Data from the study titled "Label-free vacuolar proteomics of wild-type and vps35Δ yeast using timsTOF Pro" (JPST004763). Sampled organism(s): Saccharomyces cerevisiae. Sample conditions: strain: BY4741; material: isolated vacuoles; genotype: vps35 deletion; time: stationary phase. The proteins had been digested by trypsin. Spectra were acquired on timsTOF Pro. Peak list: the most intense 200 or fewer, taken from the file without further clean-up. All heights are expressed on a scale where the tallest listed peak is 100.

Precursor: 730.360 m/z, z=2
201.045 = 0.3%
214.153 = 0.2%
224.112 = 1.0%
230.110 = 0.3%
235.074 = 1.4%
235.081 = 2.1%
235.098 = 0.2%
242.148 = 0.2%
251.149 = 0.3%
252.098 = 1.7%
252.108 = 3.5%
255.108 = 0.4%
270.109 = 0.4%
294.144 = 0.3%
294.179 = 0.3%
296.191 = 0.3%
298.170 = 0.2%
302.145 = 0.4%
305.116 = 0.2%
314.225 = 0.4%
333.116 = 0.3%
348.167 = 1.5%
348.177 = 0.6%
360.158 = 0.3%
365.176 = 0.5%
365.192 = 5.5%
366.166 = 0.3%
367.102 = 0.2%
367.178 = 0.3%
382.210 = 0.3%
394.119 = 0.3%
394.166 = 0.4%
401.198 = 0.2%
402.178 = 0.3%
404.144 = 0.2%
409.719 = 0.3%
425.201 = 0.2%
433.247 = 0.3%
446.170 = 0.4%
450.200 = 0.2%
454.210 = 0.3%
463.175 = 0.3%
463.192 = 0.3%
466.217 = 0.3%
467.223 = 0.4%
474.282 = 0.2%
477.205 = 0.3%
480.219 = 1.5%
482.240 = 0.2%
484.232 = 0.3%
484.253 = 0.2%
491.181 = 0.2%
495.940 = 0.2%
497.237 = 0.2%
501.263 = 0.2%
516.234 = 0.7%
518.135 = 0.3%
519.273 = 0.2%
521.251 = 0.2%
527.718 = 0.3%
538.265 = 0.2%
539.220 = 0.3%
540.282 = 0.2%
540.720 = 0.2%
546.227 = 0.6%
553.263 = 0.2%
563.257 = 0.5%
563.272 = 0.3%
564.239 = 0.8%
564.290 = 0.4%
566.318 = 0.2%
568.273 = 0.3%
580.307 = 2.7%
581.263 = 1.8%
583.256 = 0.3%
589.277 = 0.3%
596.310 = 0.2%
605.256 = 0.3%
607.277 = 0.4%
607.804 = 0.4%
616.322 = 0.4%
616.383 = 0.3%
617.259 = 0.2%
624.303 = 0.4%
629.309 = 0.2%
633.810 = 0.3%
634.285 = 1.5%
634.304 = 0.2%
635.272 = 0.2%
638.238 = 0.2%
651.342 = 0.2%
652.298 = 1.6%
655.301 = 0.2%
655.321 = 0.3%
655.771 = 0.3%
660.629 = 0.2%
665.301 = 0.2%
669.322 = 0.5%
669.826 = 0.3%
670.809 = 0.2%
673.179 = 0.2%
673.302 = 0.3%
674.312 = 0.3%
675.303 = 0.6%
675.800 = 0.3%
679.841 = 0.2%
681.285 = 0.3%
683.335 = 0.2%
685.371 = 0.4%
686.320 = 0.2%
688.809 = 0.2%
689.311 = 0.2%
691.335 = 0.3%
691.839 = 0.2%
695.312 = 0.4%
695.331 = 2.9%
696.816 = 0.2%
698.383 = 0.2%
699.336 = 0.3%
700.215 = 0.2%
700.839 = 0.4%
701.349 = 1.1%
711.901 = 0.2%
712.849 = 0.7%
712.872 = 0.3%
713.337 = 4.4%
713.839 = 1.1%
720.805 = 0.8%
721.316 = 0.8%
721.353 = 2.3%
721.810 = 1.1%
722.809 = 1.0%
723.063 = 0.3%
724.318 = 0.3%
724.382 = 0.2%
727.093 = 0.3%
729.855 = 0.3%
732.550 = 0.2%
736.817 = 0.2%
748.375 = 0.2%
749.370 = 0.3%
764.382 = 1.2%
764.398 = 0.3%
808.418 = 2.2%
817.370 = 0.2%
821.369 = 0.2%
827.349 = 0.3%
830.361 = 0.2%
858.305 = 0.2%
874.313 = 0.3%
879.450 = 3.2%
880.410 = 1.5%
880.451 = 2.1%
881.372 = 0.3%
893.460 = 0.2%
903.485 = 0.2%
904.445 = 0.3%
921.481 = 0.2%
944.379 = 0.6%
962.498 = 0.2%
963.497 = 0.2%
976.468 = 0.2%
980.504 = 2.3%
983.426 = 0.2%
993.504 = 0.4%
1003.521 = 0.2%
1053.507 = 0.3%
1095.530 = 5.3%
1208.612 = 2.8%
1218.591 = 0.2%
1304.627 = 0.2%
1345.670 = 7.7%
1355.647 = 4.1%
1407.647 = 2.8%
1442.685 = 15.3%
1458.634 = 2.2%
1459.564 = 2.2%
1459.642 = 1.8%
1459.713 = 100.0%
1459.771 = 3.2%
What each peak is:
467.223 → y3 +YER
580.307 → y4 +L
695.331 → y5 +D
808.418 → y6 +I
879.450 → y7 +A
980.504 → y8 +T
1095.530 → y9 +D
1208.612 → y10 +L
1345.670 → y11 +H
252.108 → b2 +NH
365.192 → b3 +L
480.219 → b4 +D
581.263 → b5 +T
652.298 → b6 +A
880.410 → b8 +ID
993.504 → b9 +L
450.200 → y3-NH3
563.272 → y4-NH3
962.498 → y8-H2O
482.240 → y8-NH3²⁺
235.081 → b2-NH3
348.167 → b3-NH3
463.192 → b4-NH3
563.257 → b5-H2O
564.239 → b5-NH3
634.285 → b6-H2O
635.272 → b6-NH3
976.468 → b9-NH3
634.304 → b11-H2O²⁺
224.112 → a2
624.303 → a6
721.353 → prec-H2O²⁺
1459.713 → prec
880.451 → y7 iso1
963.497 → y8-H2O iso1
Suggested sequence: NHLDTAIDLYER [very strong]
Molecular formula: C63H98N18O22
Theoretical neutral mass: 1458.7103 Da
Bond coverage: 9 of 11
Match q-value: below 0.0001
Protein: Nucleoporin NUP157 (NUP157, P40064)